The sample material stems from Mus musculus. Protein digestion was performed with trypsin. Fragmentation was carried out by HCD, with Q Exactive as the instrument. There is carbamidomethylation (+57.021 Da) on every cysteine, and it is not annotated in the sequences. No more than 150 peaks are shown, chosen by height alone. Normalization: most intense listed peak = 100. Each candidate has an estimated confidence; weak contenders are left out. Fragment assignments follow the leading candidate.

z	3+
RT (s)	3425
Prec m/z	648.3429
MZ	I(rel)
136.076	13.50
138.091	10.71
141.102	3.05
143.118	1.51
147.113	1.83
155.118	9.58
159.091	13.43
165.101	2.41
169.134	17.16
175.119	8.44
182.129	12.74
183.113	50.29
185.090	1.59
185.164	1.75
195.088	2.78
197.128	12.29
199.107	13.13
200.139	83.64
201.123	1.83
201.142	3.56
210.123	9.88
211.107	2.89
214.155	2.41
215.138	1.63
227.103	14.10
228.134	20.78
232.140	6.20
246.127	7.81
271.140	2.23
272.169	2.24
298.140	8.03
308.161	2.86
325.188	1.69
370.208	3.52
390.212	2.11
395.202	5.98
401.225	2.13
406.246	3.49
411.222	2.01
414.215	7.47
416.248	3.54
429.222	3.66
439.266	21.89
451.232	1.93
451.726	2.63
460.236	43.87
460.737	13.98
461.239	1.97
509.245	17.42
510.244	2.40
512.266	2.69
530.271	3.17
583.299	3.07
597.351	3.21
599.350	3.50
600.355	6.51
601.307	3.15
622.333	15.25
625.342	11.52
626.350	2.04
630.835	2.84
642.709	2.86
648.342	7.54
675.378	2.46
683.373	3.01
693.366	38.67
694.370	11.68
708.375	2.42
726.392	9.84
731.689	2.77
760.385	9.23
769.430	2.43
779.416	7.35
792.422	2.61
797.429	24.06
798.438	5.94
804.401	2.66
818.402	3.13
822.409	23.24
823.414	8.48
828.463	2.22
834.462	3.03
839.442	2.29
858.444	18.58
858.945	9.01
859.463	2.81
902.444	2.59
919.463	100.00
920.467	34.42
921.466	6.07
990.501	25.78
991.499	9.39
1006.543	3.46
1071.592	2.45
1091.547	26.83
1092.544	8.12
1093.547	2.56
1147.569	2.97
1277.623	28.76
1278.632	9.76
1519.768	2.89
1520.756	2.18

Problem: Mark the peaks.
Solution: 175.119: y1+ +R | 232.140: y2+ +G | 395.202: y3+ +Y | 509.245: y4+ +N | 622.333: y5+ +L | 693.366: y6+ +A | 822.409: y7+ +E | 919.463: y8+ +P | 460.236: y8++ | 990.501: y9+ +A | 1091.547: y10+ +T | 1277.623: y11+ +W | 1519.768: y12+ +K(gg) | 760.385: y12++ | 858.444: y14++ +PV | 228.134: b2+ +QV | 325.188: b3+ +P | 804.401: y7-H2O+ | 902.444: y8-NH3+ | 451.232: y8-H2O++ | 451.726: y8-NH3++ | 210.123: b2-H2O+ | 211.107: b2-NH3+ | 308.161: b3-NH3+ | 406.246: b4-H2O+ | 834.462: b6-H2O+ | 1006.543: b8-H2O+ | 200.139: a2+ | 648.342: precursor+++ | 169.134: internal VP-CO | 197.128: internal VP | 199.107: internal PE-CO | 227.103: internal PE | 298.140: internal APE | 411.222: internal PEAL | 429.222: internal K(gg)W | 439.266: internal PVK(gg) | 530.271: internal K(gg)WT | 601.307: internal K(gg)WTA | 625.342: internal PVK(gg)W | 726.392: internal PVK(gg)WT | 797.429: internal PVK(gg)WTA | 136.076: Y immonium | 159.091: W immonium | 201.142: a2+ iso1 | 460.737: y8++ iso1 | 461.239: y8++ iso2 | 510.244: y4+ iso1 | 626.350: internal PVK(gg)W iso1 | 694.370: y6+ iso1 | 798.438: internal PVK(gg)WTA iso1 | 823.414: y7+ iso1 | 858.945: y14++ iso1 | 920.467: y8+ iso1 | 921.466: y8+ iso2 | 991.499: y9+ iso1 | 1092.544: y10+ iso1 | 1093.547: y10+ iso2 | 1278.632: y11+ iso1

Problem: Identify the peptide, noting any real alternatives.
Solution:
1. QVPVK(gg)WTAPEALNYGR (confidence 0.99)

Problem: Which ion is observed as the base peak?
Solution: Peak m/z 919.463 -> y8+: the last 8 residues (PEALNYGR), charge 1+.

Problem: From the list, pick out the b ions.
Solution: b2 and b3.

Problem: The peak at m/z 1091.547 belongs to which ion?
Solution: The peak at m/z 1091.547 belongs to y10+, i.e. the last 10 residues (TAPEALNYGR), charge 1+.